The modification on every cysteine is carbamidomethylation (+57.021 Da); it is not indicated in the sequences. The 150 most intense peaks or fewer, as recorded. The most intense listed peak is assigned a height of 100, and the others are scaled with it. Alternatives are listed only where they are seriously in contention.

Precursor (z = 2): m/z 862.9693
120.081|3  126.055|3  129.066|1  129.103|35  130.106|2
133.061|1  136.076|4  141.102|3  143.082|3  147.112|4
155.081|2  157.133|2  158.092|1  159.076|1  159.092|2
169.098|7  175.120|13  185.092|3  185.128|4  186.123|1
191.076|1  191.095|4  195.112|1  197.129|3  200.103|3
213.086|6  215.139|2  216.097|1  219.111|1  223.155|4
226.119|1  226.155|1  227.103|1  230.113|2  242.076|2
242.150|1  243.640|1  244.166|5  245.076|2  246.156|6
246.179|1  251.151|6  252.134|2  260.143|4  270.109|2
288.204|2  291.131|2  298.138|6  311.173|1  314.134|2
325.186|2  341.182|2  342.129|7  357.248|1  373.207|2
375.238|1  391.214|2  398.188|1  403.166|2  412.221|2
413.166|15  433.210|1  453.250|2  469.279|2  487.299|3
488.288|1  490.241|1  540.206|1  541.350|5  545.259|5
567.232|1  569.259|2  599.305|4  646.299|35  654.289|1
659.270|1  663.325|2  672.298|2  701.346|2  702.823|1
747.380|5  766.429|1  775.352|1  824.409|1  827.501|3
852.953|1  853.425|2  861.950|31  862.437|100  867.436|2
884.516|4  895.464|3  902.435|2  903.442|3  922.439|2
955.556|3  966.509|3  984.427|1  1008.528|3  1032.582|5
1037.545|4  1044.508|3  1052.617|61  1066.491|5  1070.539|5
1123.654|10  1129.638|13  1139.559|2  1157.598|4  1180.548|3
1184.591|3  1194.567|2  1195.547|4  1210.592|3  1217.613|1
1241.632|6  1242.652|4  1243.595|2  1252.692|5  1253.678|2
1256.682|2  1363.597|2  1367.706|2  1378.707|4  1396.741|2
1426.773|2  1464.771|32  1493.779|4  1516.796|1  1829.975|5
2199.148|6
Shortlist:
- AGAVGLVLYDHSGAAPVK [highly likely, 90%]
Molecular formula: C78H125N21O23 | Calculated monoisotopic mass: 1723.9257 Da | Matched intensity: 9% | Backbone bonds with an ion: 9 of 17 | Protein's organism: Streptomyces rimosus | Measured neutral mass: 1723.924 Da
Annotation:
  147.11 y_1 +K
  246.18 y_2 +V
  766.43 y_8
  1044.51 y_10 +YD
  1157.60 y_11 +L
  1256.68 y_12 +V
  1426.77 y_14 +GL
  129.07 b_2 +AG
  200.10 b_3 +A
  469.28 b_6 +VGL
  129.10 y_1-18
  136.08 imm. Y
  130.11 y_1-18 13C

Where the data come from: Source species: Streptomyces rimosus subsp. rimosus. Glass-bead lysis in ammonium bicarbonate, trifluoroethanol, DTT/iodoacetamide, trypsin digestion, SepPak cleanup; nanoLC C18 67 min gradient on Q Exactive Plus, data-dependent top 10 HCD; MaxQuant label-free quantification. Enzyme: trypsin. Fragment peaks have been charge-reduced to 1+ wherever their charge could be determined.